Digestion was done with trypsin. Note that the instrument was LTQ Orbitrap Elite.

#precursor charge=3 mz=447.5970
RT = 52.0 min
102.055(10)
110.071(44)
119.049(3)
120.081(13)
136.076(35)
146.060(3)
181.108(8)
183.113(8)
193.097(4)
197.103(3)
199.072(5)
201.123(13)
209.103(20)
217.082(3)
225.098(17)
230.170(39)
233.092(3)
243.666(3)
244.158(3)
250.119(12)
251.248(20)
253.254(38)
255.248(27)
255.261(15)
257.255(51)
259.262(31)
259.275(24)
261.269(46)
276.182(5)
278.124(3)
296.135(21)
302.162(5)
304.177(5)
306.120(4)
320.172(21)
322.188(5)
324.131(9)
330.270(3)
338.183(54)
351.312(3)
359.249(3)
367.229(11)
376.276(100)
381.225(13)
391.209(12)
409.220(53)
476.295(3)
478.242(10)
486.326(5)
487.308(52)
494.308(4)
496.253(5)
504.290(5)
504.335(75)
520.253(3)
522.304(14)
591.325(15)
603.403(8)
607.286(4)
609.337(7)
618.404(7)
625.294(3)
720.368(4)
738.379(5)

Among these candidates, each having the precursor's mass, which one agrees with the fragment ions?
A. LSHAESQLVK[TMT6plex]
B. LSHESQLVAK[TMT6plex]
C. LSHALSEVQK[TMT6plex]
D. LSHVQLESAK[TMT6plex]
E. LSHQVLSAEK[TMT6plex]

LSHALSEVQK[TMT6plex], option C. b and y ion matches: 5 for A, 3 for B, 9 for C, 3 for D and 3 for E.

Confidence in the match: 99%
Ions assigned:
102.055: Imm-E
110.071: Imm-H
181.108: internal-HA-28
183.113: b2-18
197.103: internal-SH-28
199.072: internal-SE-18
201.123: b2
209.103: internal-HA
217.082: internal-SE
225.098: internal-SH
230.170: whole tag
244.158: y2-17^2+
278.124: internal-SHA-18
296.135: internal-SHA
320.172: b3-18
322.188: internal-HAL
338.183: b3
359.249: y1-17
376.276: y1
381.225: a4
391.209: b4-18
409.220: b4
486.326: y2-18
487.308: y2-17
494.308: a5
504.290: b5-18
504.335: y2
522.304: b5
591.325: b6-18
603.403: y3
609.337: b6
720.368: b7-18
738.379: b7